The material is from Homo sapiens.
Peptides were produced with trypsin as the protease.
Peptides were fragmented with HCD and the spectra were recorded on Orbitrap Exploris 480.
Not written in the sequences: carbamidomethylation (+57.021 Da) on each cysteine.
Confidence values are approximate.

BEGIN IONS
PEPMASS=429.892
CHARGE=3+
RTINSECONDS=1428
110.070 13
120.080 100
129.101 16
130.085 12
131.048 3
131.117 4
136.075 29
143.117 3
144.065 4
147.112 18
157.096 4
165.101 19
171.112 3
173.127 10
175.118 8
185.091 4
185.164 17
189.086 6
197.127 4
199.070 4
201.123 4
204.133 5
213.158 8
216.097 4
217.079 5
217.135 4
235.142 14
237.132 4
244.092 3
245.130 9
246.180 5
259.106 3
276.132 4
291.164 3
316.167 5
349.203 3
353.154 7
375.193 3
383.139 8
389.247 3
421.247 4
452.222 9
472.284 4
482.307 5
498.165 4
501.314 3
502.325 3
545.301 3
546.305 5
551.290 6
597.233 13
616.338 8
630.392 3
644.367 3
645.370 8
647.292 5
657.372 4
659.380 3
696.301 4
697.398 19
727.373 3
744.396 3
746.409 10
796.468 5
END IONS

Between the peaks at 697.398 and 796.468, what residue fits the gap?
Peak-to-peak difference 99.070; matches valine (V), residue mass 99.068.

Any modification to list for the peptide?
Nope.

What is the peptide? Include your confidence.
FQDTVSQHVVK
Probability: 99%

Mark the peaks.
y1: 147.112
y2: 246.180
y3^2: 173.127
y4: 482.307
y6: 697.398
y6^2: 349.203
y7: 796.468
b2: 276.132
y1-H2O: 129.101
y1-NH3: 130.085
b2-NH3: 259.106
int(SQH): 353.154
int(VSQH): 452.222
H immonium: 110.070
F immonium: 120.080

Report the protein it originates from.
PHD finger protein 12 (PHF12, Q96QT6), residues 341 to 351.

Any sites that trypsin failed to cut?
No, none.